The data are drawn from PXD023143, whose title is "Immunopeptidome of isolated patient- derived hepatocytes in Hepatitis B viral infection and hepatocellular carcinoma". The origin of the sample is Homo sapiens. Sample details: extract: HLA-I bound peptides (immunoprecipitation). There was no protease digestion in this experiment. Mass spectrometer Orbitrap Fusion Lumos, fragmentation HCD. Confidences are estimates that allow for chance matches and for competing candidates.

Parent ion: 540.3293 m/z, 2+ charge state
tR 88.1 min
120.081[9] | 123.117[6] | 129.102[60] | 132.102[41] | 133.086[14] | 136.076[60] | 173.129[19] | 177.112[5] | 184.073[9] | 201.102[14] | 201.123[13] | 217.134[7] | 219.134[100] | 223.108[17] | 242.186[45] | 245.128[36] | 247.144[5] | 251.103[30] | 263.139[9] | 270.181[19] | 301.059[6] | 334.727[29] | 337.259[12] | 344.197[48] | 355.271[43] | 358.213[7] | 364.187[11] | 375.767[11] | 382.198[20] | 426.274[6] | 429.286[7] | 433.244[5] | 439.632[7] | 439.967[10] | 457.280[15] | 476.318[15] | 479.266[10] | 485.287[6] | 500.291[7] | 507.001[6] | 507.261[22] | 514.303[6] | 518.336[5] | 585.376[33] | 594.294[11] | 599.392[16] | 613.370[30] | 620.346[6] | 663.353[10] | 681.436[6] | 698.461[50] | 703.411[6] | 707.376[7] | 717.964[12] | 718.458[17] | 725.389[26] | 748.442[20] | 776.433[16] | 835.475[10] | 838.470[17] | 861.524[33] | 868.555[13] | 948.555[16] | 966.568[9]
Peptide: LKIPFVYSL
Match confidence: 0.99
Theoretical neutral mass: 1078.6427 Da
Precursor error: +1.3 ppm
Explained intensity: 62%
Backbone bonds with an ion: 7 of 8
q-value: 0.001
Neutral mass: 1078.644 Da
Order not fixed by the main ion series: P4-F5
Peak identities: [(120.081, "imm F"), (132.102, "y1"), (136.076, "imm Y"), (201.123, "y2-18"), (217.134, "internal PF-28"), (219.134, "y2"), (223.108, "internal YS-28"), (242.186, "b2"), (245.128, "internal PF"), (247.144, "internal FV"), (251.103, "internal YS"), (263.139, "internal VY"), (337.259, "b3-18"), (344.197, "internal PFV"), (355.271, "b3"), (358.213, "internal IPF"), (364.187, "y3-18"), (382.198, "y3"), (457.280, "internal IPFV"), (507.261, "internal PFVY"), (594.294, "internal PFVYS"), (599.392, "b5"), (681.436, "b6-17"), (698.461, "b6"), (707.376, "y6-18"), (725.389, "y6"), (838.470, "y7"), (861.524, "b7"), (948.555, "b8"), (966.568, "y8")]